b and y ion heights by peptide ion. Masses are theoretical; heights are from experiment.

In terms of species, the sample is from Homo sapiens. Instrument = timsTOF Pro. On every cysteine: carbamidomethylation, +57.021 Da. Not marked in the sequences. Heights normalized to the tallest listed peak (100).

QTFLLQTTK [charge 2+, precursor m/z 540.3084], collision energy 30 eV
248.160/52 (y(2))
349.208/59 (y(3))
377.182/44 (b(3))
477.267/51 (y(4))
490.266/49 (b(4))
590.351/100 (y(5))
703.435/47 (y(6))
850.503/43 (y(7))
951.551/43 (y(8))

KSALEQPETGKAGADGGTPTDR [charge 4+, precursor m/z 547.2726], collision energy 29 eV
287.171/88 (b(3))
290.146/44 (y(2))
295.151/100 (y(5)++)
391.194/51 (y(3))
400.255/46 (b(4))
442.230/19 (b(8)++)
488.246/97 (y(4))
529.298/81 (b(5))
589.294/15 (y(5))
601.792/84 (y(13)++)
646.315/29 (y(6))
652.315/56 (y(14)++)
657.357/42 (b(6))
684.859/71 (b(14)++)
703.337/26 (y(7))
765.363/64 (y(16)++)
818.364/29 (y(8))
883.452/40 (b(8))
889.401/35 (y(9))
946.422/28 (y(10))
984.500/33 (b(9))
1017.460/31 (y(11))
1041.521/22 (b(10))
1145.555/31 (y(12))
1202.576/31 (y(13))

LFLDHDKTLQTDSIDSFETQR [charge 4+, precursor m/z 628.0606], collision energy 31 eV
384.188/33 (y(6)++)
404.225/100 (y(3))
489.271/38 (b(4))
498.243/22 (y(8)++)
533.268/60 (y(4))
599.273/35 (y(10)++)
606.325/34 (b(10)++)
626.330/35 (b(5))
680.336/34 (y(5))
714.362/37 (b(12)++)
741.357/29 (b(6))
757.878/40 (b(13)++)
767.368/41 (y(6))
869.452/32 (b(7))
871.933/55 (b(15)++)
882.395/12 (y(7))
884.939/52 (y(15)++)
1068.496/19 (y(18)++)

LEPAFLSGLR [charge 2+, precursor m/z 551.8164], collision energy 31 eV
243.134/10 (b(2))
288.203/9 (y(2))
345.224/10 (y(3))
411.224/8 (b(4))
432.257/67 (y(4))
545.341/33 (y(5))
558.292/9 (b(5))
692.409/100 (y(6))
758.408/7 (b(7))
763.446/71 (y(7))
860.499/74 (y(8))
989.541/11 (y(9))

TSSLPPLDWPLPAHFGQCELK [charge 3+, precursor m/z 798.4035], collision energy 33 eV
276.119/100 (b(3))
389.203/75 (b(4))
545.261/79 (y(9)++)
791.895/57 (y(13)++)
811.420/30 (b(8))
849.409/79 (y(14)++)
954.477/53 (y(16)++)
1002.985/77 (b(18)++)
1003.004/100 (y(17)++)
1396.704/30 (y(12))

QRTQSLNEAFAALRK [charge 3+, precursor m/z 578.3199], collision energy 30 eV
353.224/48 (y(6)++)
416.298/100 (y(3))
487.335/63 (y(4))
514.273/64 (b(4))
558.372/46 (y(5))
601.305/68 (b(5))
705.441/53 (y(6))
724.896/85 (y(13)++)
776.478/7 (y(7))
1028.512/56 (b(9))

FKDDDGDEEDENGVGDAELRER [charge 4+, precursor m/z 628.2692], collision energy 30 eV
287.177/48 (y(4)++)
387.217/33 (y(6)++)
397.154/54 (b(7)++)
461.675/73 (b(8)++)
473.241/66 (y(8)++)
506.225/45 (b(4))
522.775/51 (y(9)++)
526.196/38 (b(9)++)
551.286/100 (y(10)++)
583.710/60 (b(10)++)
608.307/25 (y(11)++)
621.251/22 (b(5))
648.231/46 (b(11)++)
672.829/42 (y(12)++)
678.273/34 (b(6))
702.389/31 (y(5))
730.342/43 (y(13)++)
773.426/33 (y(6))
793.300/75 (b(7))
794.864/42 (y(14)++)
859.385/13 (y(15)++)
904.840/30 (b(17)++)
922.342/27 (b(8))
1051.385/31 (b(9))
1588.720/17 (y(14))

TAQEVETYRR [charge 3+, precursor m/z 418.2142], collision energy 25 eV
298.169/44 (y(4)++)
331.220/46 (y(2))
362.690/45 (y(5)++)
412.225/51 (y(6)++)
476.746/40 (y(7)++)
494.283/29 (y(3))
540.775/100 (y(8)++)
576.294/63 (y(9)++)
595.331/24 (y(4))
724.374/12 (y(5))
823.442/40 (y(6))